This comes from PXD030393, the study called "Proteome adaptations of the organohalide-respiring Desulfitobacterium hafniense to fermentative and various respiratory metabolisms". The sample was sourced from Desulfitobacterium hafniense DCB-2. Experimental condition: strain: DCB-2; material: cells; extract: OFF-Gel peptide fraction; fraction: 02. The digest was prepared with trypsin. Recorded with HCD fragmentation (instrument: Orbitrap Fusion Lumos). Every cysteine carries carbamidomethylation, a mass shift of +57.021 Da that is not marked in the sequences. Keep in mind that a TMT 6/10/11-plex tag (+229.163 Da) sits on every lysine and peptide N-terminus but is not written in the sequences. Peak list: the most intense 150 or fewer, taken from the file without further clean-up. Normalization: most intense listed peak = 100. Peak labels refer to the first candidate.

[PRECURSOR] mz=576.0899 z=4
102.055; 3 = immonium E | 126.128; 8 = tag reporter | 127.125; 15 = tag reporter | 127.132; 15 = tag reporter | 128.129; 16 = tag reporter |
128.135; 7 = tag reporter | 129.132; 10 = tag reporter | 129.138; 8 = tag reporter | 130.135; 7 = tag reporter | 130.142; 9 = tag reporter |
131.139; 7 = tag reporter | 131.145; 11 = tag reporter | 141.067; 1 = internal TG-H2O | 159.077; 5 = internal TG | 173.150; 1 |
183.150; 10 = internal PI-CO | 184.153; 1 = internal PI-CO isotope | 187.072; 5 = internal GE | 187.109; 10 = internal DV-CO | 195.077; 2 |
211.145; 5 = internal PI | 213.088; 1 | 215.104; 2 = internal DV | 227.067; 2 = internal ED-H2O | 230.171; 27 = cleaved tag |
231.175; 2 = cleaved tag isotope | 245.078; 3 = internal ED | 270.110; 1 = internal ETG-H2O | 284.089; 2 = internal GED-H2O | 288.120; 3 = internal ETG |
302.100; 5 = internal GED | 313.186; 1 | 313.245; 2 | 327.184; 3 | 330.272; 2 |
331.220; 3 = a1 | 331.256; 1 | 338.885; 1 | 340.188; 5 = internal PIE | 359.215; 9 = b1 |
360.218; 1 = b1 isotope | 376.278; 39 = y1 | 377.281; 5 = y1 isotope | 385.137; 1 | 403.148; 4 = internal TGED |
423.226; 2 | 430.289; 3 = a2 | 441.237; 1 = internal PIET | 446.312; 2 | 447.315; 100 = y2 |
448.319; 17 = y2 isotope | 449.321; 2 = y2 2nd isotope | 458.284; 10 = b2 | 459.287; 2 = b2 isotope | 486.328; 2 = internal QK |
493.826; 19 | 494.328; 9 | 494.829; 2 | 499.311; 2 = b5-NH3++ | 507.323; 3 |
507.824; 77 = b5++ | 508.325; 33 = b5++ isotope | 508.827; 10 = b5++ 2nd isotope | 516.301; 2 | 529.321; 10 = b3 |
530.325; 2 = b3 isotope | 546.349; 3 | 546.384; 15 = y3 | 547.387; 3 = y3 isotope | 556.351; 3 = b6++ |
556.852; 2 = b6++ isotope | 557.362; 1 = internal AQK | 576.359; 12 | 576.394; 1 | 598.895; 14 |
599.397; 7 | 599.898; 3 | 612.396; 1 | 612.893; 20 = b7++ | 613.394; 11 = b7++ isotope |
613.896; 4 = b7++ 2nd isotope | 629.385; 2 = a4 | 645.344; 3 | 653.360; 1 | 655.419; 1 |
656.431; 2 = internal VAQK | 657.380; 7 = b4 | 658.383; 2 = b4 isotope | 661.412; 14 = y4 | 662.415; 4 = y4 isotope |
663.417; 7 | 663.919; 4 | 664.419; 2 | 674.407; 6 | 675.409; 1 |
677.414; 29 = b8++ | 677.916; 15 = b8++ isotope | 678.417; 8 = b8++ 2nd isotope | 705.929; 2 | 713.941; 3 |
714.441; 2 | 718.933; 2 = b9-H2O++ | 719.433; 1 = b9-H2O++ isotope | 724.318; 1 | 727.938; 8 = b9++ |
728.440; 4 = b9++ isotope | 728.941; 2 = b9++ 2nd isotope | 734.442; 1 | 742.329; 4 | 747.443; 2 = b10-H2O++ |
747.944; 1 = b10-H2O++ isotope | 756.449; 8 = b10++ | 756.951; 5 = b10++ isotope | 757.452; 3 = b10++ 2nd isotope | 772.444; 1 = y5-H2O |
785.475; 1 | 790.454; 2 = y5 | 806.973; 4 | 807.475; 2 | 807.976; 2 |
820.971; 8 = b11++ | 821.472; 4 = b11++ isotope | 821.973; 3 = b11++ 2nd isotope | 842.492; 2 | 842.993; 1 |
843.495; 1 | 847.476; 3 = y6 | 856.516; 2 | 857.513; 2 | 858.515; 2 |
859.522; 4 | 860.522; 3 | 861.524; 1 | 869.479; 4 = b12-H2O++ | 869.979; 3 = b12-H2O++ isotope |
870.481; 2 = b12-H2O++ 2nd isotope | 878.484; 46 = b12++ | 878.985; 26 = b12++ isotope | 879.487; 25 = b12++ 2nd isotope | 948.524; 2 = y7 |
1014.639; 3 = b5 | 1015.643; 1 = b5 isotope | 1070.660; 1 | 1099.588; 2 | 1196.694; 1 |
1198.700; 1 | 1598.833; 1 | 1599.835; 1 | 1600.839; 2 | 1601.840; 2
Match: EVAQKPIETGEDVAK (almost certain)
Mods: only the fixed ones | Monoisotopic mass: 2300.3196 Da | Precursor mass error: +4.7 ppm | Explained intensity: 83% | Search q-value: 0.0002 | Source protein: Uncharacterized protein (Dhaf_1039, B8FZM5) | Observed mass: 2300.330 Da | Order not shown by the fragments: none